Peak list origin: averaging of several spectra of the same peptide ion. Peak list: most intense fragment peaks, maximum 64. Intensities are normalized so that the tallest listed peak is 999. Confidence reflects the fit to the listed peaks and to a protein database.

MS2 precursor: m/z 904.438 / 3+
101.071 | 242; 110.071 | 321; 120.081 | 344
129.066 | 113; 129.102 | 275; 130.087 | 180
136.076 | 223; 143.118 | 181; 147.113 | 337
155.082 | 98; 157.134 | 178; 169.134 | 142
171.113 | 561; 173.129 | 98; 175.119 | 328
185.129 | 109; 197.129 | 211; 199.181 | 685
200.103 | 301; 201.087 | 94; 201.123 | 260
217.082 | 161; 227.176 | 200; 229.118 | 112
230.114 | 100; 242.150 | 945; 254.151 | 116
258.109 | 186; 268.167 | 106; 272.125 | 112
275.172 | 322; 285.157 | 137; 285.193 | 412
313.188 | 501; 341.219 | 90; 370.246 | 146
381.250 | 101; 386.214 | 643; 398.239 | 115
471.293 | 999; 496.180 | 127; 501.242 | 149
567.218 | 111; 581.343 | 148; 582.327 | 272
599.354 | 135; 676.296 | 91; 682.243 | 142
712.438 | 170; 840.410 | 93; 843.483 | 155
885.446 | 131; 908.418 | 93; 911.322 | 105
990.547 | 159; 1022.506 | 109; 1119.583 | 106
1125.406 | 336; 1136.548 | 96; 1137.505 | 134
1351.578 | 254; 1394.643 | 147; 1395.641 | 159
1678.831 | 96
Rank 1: IIN(deam)GGEHADNN(deam)VDIQEFMIQPVGAK
Confidence: low
Also possible: IINGGEHADN(deam)N(deam)VDIQEFMIQPVGAK, very low; IIN(deam)GGEHADN(deam)NVDIQEFMIQPVGAK, very low
From protein: Enolase (eno, P0A6P9)
Location: 153-177
Species: Escherichia coli
Fragment matches (top candidate):
m/z 101.071: imm. Q
m/z 110.071: imm. H
m/z 120.081: imm. F
m/z 129.102: y1-H2O
m/z 130.087: y1-NH3
m/z 147.113: y1
m/z 199.181: a2
m/z 201.123: y2-NH3
m/z 227.176: b2
m/z 254.151: internal PVG
m/z 275.172: y3
m/z 471.293: y5
m/z 582.327: y6-NH3
m/z 599.354: y6
m/z 676.296: b13++
m/z 712.438: y7
m/z 843.483: y8
m/z 908.418: b9
m/z 990.547: y9
m/z 1119.583: y10
m/z 1351.578: b13

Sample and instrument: Organism(s): Escherichia coli. Frag. method: HCD.